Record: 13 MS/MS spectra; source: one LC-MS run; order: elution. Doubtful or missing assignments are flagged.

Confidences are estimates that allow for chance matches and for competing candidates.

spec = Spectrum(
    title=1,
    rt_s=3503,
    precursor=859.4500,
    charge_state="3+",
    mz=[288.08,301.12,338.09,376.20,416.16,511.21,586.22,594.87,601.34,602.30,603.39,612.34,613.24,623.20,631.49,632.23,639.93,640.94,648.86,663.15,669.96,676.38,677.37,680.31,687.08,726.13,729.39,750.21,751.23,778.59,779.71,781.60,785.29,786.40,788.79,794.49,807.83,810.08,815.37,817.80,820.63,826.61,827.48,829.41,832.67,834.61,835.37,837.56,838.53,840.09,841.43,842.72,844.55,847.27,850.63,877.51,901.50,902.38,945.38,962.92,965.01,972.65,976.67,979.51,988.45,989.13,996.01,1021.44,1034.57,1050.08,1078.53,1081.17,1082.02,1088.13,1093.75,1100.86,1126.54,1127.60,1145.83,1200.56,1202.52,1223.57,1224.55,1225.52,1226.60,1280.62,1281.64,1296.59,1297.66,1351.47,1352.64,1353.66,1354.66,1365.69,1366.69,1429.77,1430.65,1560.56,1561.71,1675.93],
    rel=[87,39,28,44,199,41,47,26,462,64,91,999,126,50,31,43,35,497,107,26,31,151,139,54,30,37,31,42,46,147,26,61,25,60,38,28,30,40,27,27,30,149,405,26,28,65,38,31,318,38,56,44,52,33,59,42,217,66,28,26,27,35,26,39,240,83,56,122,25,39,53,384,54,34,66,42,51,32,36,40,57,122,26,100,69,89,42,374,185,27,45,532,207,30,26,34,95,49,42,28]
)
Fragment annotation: 301.12 y4++, 376.20 y1, 416.16 b2, 586.22 b4, 601.34 y4, 602.30 y4 isotope, 612.34 y11++, 640.94 y12++, 648.86 b12++, 676.38 y13++, 729.39 y5, 778.59 y15++, 786.40 y6, 838.53 b17++, 901.50 y7, 902.38 y7 isotope, 988.45 b20++, 996.01 y20++, 1021.44 b9, 1078.53 b10, 1081.17 y22++, 1126.54 y10, 1127.60 y10 isotope, 1223.57 y11, 1224.55 y11 isotope, 1225.52 b11, 1226.60 b11 isotope, 1280.62 y12, 1281.64 y12 isotope, 1296.59 b12, 1297.66 b12 isotope, 1353.66 b13, 1354.66 b13 isotope
Proposed peptides: {"[TMT6plex]-GEP[Oxidation]GPP[Oxidation]GPAGFAGPPGADGQPGAK[TMT6plex]": 0.60, "[TMT6plex]-GEP[Oxidation]GPPGP[Oxidation]AGFAGPPGADGQPGAK[TMT6plex]": 0.10}

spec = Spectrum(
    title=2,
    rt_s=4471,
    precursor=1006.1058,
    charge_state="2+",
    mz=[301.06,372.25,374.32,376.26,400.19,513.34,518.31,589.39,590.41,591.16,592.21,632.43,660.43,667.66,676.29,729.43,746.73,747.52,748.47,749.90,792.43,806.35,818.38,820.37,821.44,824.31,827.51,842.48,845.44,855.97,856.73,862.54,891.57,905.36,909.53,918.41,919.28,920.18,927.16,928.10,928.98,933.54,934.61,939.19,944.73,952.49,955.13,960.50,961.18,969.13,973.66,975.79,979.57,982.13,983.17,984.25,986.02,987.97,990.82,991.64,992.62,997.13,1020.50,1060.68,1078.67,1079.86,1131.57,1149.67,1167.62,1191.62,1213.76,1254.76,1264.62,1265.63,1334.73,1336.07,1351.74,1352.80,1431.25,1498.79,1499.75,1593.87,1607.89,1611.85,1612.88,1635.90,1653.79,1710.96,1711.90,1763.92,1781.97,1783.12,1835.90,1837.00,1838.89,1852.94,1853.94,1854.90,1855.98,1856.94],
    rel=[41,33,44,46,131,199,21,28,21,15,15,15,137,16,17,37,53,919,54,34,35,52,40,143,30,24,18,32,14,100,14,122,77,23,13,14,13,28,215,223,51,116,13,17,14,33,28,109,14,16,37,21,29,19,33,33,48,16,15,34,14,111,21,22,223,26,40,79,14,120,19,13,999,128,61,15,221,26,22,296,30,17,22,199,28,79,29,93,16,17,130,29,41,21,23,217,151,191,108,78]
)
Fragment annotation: none made
Proposed peptides: not identified

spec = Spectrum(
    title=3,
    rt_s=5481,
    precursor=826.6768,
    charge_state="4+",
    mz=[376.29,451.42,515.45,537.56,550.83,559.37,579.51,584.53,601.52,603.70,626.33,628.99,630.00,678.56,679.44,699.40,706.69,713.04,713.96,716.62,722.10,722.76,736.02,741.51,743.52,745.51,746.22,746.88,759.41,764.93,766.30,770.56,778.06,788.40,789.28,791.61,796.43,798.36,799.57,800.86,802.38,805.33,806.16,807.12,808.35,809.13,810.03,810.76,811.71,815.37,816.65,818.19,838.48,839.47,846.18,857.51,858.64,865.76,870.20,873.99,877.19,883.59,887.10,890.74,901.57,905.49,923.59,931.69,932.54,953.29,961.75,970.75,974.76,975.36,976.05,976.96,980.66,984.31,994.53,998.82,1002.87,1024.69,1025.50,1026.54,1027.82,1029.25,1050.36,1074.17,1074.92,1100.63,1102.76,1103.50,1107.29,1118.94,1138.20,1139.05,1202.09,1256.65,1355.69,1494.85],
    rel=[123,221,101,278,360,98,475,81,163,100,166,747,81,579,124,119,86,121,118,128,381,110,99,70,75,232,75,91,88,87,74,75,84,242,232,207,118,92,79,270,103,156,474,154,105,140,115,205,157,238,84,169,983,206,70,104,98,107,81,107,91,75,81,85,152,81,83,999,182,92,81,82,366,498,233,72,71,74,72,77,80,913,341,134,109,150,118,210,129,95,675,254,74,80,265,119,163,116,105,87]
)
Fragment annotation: 550.83 b8++, 579.51 b9++, 601.52 y10++, 628.99 b10++, 678.56 b11++, 722.10 b12++, 745.51 y13++, 770.56 b5-H2O, 788.40 b5, 838.48 y15++, 883.59 b6-H2O, 901.57 b6, 931.69 y16++, 975.36 y17++, 1024.69 y18++, 1074.17 y19++, 1100.63 b8, 1102.76 y20++, 1107.29 b19-H2O++, 1138.20 y21++, 1202.09 y22++, 1256.65 b10, 1355.69 b11
Proposed peptides: {"[TMT6plex]-VN[Deamidated]GTWLQAGVVSWGEGC[Carbamidomethyl]AQPNRPGIYTR": 0.90}
Mass error: +9.8 ppm | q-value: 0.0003

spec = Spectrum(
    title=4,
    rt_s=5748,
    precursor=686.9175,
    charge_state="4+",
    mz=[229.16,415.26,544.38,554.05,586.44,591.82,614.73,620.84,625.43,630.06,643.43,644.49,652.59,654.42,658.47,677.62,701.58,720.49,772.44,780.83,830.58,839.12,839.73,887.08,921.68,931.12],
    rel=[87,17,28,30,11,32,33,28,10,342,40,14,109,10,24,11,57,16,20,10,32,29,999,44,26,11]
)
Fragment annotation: 229.16 y2, 643.43 y4, 644.49 y4 isotope, 830.58 b12++, 839.73 b18+++, 887.08 b13++, 921.68 b14-H2O++
Proposed peptides: {"[TMT6plex]-C[Carbamidomethyl]TLAE[Methyl]K[TMT6plex]LGGSAVISLEGK[TMT6plex]PL": 0.35}

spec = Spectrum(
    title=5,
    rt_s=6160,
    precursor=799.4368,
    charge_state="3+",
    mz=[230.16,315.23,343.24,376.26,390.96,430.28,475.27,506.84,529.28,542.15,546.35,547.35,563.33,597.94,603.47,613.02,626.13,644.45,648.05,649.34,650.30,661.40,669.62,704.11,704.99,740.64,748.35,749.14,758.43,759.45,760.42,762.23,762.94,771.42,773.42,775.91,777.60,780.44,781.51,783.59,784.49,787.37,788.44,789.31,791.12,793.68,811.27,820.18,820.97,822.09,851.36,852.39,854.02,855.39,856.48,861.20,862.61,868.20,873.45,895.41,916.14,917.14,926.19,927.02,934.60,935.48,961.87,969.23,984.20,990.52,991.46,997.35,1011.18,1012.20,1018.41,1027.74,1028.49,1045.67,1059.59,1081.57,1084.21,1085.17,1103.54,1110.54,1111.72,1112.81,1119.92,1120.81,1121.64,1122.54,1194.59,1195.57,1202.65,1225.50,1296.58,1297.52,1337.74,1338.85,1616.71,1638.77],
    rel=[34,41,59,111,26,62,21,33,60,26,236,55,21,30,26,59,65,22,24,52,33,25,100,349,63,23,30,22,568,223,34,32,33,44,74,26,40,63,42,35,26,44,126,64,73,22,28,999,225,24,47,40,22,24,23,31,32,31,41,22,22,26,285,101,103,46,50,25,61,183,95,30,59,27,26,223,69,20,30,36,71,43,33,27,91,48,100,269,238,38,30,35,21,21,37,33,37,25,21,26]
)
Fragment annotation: none made
Proposed peptides: no reliable match

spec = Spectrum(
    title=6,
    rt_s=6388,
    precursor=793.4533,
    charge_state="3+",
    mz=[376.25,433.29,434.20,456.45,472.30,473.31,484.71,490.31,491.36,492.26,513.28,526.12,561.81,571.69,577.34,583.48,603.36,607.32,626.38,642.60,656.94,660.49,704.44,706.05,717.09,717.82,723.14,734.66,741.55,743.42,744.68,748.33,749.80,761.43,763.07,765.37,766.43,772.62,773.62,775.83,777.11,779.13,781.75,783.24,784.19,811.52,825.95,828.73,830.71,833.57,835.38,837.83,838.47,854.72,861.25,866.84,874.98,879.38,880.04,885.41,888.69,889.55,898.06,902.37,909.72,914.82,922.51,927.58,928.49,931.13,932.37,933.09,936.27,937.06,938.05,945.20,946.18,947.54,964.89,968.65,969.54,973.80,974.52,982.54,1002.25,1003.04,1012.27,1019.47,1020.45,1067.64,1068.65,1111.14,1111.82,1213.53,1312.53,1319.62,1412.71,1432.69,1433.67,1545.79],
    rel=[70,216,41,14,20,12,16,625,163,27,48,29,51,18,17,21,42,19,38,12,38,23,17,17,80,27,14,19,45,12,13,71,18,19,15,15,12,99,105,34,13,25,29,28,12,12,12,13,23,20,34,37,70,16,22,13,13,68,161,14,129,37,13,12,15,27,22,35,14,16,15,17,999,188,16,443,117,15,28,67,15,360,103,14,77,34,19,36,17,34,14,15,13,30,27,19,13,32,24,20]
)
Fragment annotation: 376.25 y1, 433.29 y2, 434.20 y2 isotope, 490.31 y3, 491.36 y3 isotope, 603.36 y4, 660.49 b10++, 717.09 b11++, 773.62 b12++, 837.83 b13++, 838.47 b6-H2O, 888.69 b14++, 936.27 b15-H2O++, 945.20 b15++, 973.80 b16++, 1002.25 b17++, 1019.47 b7, 1020.45 b7 isotope, 1432.69 b11, 1433.67 b11 isotope
Proposed peptides: {"[TMT6plex]-VGLN[Deamidated]ELYN[Deamidated]GQILETIGGK[TMT6plex]": 0.85, "[TMT6plex]-VGLN[Deamidated]ELYNGQ[Deamidated]ILETIGGK[TMT6plex]": 0.05}
Mass error: +9.8 ppm | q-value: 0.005 | Protein: Periostin (POSTN, Q15063) | Residues: 438-455 | Taxon: Homo sapiens

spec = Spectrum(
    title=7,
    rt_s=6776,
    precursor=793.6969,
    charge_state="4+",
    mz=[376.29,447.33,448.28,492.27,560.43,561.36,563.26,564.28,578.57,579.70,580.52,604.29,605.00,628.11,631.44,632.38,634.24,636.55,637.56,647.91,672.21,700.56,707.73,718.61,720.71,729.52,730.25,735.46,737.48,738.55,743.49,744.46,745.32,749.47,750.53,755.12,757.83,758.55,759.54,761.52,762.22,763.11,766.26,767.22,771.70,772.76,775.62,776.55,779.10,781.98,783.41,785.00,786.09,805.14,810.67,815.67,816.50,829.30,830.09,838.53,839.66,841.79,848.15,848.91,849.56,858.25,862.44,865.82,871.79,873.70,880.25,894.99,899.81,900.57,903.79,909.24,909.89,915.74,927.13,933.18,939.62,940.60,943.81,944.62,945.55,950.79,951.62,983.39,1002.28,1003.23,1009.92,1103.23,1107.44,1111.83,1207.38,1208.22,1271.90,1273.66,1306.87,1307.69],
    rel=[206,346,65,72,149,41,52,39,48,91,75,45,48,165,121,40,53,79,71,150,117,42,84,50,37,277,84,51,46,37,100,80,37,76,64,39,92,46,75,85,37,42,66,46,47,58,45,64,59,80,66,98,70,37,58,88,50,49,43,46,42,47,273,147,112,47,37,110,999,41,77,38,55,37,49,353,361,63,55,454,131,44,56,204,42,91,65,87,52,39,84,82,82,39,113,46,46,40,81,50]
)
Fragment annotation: 376.29 y1, 447.33 y2, 448.28 y2 isotope, 560.43 y3, 561.36 y3 isotope, 631.44 y4, 632.38 y4 isotope, 647.91 y10++, 729.52 y11++, 743.49 b5, 757.83 b13++, 759.54 y5, 939.62 b16++, 983.39 b17++, 1107.44 b19++, 1207.38 b21++, 1306.87 b23++
Proposed peptides: {"[TMT6plex]-VSVVEPGNFIAATSLYSPESIQAIAK[TMT6plex] + a sodium ion in place of a proton (+21.982 Da) (site open)": 0.90}
Protein: D-beta-hydroxybutyrate dehydrogenase, mitochondrial (BDH1, Q02338) | Residues: 233-258 | Taxon: Homo sapiens

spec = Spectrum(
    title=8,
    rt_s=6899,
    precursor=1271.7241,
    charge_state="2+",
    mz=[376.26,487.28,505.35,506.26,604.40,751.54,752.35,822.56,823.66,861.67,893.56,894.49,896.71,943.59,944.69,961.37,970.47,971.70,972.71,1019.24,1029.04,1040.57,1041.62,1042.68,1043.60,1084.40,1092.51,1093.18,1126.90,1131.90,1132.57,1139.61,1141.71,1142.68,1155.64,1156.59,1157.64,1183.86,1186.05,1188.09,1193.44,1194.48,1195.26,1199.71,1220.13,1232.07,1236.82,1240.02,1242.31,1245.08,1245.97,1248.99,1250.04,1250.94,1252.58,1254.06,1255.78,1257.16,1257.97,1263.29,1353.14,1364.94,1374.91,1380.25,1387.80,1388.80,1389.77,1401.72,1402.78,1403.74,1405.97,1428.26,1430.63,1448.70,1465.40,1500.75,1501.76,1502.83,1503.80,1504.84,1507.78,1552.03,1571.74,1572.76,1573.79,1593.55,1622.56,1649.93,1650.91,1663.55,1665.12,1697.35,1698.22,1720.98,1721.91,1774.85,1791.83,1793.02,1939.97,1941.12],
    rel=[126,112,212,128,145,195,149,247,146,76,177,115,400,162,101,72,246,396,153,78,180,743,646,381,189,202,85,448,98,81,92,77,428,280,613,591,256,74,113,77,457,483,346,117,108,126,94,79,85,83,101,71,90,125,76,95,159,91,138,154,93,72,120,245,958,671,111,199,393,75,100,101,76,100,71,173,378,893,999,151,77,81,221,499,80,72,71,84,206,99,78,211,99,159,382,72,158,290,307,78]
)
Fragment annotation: none made
Proposed peptides: unknown

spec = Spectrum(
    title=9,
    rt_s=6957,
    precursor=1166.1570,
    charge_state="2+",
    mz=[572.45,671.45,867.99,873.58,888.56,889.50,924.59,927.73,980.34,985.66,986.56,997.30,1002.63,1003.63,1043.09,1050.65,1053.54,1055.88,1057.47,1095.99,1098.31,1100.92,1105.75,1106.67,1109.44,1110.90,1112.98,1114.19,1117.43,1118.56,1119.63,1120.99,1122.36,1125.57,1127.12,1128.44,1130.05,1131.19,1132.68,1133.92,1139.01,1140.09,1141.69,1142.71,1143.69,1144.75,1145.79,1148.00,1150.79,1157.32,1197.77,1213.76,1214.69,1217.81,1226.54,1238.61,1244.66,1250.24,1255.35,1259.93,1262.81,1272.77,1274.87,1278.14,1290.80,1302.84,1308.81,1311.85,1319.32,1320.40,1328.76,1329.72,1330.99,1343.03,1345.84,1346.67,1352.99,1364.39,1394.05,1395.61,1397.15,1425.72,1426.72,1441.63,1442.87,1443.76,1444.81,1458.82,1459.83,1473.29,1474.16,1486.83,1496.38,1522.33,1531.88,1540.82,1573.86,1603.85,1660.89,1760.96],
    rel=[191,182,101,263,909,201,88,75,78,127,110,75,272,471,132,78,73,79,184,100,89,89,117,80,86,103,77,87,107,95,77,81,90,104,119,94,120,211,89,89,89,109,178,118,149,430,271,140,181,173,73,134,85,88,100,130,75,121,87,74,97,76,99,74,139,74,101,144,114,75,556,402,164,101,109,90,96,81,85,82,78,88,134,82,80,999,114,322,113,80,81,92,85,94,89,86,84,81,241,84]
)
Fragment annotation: 572.45 b4, 671.45 b5, 888.56 y8, 889.50 y8 isotope, 1003.63 y9, 1057.47 b9, 1157.32 prec-H2O++, 1213.76 b11, 1214.69 b11 isotope, 1217.81 y11, 1274.87 y12, 1328.76 b12, 1329.72 b12 isotope, 1345.84 y13, 1346.67 y13 isotope, 1425.72 b13-H2O, 1426.72 b13-NH3, 1443.76 b13, 1444.81 b13 isotope, 1459.83 y14, 1573.86 y15, 1660.89 y16, 1760.96 b16
Proposed peptides: {"[TMT6plex]-GLTAVSNNAGVDN[Deamidated]FGLGLLLR": 0.98}
Mass error: +8.5 ppm | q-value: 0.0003 | Protein: Succinyl-CoA:3-ketoacid coenzyme A transferase 1, mitochondrial (OXCT1, P55809) | Residues: 84-104 | Taxon: Homo sapiens

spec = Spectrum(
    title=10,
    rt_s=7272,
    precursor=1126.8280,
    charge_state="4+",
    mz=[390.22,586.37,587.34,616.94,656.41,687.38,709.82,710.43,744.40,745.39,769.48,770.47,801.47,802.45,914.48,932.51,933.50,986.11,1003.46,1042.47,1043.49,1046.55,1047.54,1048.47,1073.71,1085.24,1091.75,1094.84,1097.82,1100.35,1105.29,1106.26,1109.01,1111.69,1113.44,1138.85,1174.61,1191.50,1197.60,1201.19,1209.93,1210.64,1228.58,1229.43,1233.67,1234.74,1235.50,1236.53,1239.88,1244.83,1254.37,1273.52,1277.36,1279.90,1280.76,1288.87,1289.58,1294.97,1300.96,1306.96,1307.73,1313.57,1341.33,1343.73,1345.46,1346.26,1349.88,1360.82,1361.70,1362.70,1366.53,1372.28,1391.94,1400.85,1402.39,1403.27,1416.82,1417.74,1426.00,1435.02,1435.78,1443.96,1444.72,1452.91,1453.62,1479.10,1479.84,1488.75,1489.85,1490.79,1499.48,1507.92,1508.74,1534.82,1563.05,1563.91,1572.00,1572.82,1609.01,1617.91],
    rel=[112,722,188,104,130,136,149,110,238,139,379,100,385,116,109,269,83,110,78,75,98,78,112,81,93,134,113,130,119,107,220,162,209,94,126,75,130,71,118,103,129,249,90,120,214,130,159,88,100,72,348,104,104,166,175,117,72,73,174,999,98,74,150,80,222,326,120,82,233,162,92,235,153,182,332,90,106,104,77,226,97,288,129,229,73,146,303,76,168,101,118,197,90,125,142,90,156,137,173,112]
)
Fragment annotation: 390.22 y3, 586.37 y5, 587.34 y5 isotope, 656.41 b4, 687.38 y6, 744.40 y7, 745.39 y7 isotope, 769.48 b5, 770.47 b5 isotope, 801.47 y8, 802.45 y8 isotope, 914.48 y9, 932.51 b6, 933.50 b6 isotope, 1043.49 y10, 1047.54 b7, 1048.47 b7 isotope, 1233.67 b8, 1234.74 b8 isotope, 1244.83 b21-H2O++, 1289.58 b22++, 1343.73 b9-H2O, 1349.88 y26++, 1361.70 b9, 1362.70 b9 isotope, 1402.39 b24++, 1443.96 y28++ or b25-H2O++, 1452.91 b25++, 1489.85 b11, 1490.79 b11 isotope, 1507.92 y29++, 1572.00 y31++, 1609.01 b28++, 1617.91 b12
Proposed peptides: {"[TMT6plex]-QGQIIYN[Deamidated]WQGAQSTQDEVAASAILTAQLDEELGGTPVQSR at M+1": 0.85}
Protein: Gelsolin (GSN, P06396) | Residues: 486-525 | Taxon: Homo sapiens

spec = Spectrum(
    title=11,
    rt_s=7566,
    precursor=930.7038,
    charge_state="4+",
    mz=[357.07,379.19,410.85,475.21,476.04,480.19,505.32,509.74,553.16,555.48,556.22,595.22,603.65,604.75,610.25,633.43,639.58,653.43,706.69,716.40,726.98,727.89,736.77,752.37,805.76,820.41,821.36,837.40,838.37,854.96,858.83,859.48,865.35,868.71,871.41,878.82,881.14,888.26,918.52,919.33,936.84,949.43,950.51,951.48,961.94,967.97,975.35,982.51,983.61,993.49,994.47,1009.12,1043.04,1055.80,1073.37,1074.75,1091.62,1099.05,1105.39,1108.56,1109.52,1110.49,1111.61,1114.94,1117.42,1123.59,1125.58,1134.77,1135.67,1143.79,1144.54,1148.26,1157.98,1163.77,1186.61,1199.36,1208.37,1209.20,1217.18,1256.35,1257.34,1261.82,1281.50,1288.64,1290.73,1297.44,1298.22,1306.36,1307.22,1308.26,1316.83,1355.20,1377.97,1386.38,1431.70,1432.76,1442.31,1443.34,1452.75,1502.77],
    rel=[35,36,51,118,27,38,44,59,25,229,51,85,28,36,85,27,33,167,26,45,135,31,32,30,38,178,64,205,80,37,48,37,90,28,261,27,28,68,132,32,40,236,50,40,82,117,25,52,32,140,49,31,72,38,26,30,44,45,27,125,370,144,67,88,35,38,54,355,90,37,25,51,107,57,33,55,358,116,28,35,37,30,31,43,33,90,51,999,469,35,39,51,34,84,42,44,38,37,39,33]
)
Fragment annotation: 379.19 y3, 475.21 b6++, 480.19 y4, 553.16 b2, 555.48 b7++, 595.22 y5, 610.25 b3, 653.43 b9++, 726.98 b10++, 820.41 b5, 821.36 b5 isotope, 837.40 y7, 838.37 y7 isotope, 918.52 y8-H2O, 919.33 y8-H2O isotope, 949.43 b6, 950.51 b6 isotope, 961.94 y18-H2O++, 982.51 b15++, 993.49 y9, 994.47 y9 isotope, 1109.52 b7, 1110.49 b7 isotope, 1134.77 y21++, 1208.37 y22++, 1306.36 y24++, 1386.38 y25++, 1452.75 b10
Proposed peptides: {"[TMT6plex]-C[Carbamidomethyl]YGPLEC[Carbamidomethyl]PVFPTELAFALDTSEGVNQDTFGR": 0.99}
Mass error: +10.1 ppm | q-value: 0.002 | Protein: Collagen alpha-3(VI) chain (COL6A3, P12111) | Residues: 2390-2420 | Taxon: Homo sapiens

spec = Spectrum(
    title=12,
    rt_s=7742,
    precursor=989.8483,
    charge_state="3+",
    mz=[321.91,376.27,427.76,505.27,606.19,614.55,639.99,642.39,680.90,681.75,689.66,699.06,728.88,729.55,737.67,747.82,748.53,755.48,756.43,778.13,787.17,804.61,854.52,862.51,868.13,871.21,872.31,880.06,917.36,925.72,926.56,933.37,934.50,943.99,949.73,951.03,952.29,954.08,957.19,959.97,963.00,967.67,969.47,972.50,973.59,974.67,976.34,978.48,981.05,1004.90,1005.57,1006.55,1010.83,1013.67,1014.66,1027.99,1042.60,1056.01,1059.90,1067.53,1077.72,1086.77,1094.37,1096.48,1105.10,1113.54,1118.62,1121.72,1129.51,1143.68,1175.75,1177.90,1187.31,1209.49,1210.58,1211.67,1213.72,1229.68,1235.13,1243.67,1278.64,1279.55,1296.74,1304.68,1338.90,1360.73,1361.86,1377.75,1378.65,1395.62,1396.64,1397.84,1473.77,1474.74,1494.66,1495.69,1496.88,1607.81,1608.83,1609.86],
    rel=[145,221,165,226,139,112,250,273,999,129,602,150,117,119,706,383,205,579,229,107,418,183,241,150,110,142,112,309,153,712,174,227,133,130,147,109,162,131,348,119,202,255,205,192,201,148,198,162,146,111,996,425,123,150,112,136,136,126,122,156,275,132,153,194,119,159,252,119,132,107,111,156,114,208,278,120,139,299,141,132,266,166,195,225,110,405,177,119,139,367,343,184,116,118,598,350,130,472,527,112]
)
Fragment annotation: 321.91 y3++, 376.27 y1, 427.76 y5++, 505.27 y2, 642.39 y3, 680.90 y9++, 737.67 y10++, 747.82 b11++, 755.48 y4, 756.43 y4 isotope, 787.17 y11++, 804.61 b12++, 854.52 y5, 880.06 y13++, 925.72 b14++, 933.37 b6, 934.50 b6 isotope, 1005.57 y6, 1006.55 y6 isotope, 1096.48 b7, 1118.62 y7, 1175.75 y18++, 1209.49 b8, 1229.68 y8-NH3, 1296.74 b20++, 1360.73 y9, 1361.86 y9 isotope, 1395.62 b10, 1396.64 b10 isotope, 1473.77 y10, 1474.74 y10 isotope, 1494.66 b11, 1495.69 b11 isotope, 1607.81 b12, 1608.83 b12 isotope
Proposed peptides: {"[TMT6plex]-MPC[Carbamidomethyl]AEDYLSVVLNQLC[Trioxidation]VLHEK[TMT6plex]": 0.90}
Mass error: +9.2 ppm | Protein: Albumin (ALB, P02768) | Residues: 470-490 | Taxon: Homo sapiens

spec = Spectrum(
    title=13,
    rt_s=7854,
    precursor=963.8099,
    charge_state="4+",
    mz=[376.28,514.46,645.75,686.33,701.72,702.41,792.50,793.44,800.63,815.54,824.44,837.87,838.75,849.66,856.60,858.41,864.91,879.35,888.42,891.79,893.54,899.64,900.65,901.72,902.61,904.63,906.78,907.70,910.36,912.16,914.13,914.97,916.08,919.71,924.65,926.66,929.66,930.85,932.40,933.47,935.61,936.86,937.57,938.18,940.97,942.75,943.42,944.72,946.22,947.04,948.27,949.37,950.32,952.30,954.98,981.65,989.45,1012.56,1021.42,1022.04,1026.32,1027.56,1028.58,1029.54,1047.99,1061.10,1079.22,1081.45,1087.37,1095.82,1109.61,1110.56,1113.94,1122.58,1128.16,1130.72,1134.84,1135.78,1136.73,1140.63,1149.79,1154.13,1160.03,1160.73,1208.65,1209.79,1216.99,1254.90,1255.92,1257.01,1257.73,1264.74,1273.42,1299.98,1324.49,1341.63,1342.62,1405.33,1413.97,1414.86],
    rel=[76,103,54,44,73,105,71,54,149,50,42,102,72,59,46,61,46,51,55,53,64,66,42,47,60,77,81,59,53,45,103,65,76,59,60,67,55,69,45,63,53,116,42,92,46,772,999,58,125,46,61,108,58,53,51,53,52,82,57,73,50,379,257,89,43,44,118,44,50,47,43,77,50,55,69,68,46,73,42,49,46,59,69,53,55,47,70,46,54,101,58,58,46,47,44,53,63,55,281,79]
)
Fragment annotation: 376.28 y1, 514.46 y6++, 686.33 y3, 815.54 y4, 893.54 b7, 906.78 b15++ or y11++, 1027.56 y6, 1028.58 y6 isotope, 1140.63 y7, 1341.63 y9
Proposed peptides: {"[TMT6plex]-LPSGLPVSLLTLYLDNNK[TMT6plex]ISNIPDEYFK[TMT6plex] at M+1": 0.75}

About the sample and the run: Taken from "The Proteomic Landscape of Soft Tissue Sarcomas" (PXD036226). In terms of species, the sample is from Homo sapiens. The peptides come from proteins digested with trypsin. Instrument = Orbitrap Fusion Lumos; fragmentation = CID. Fragment masses are of low resolution, good to about 0.5 m/z.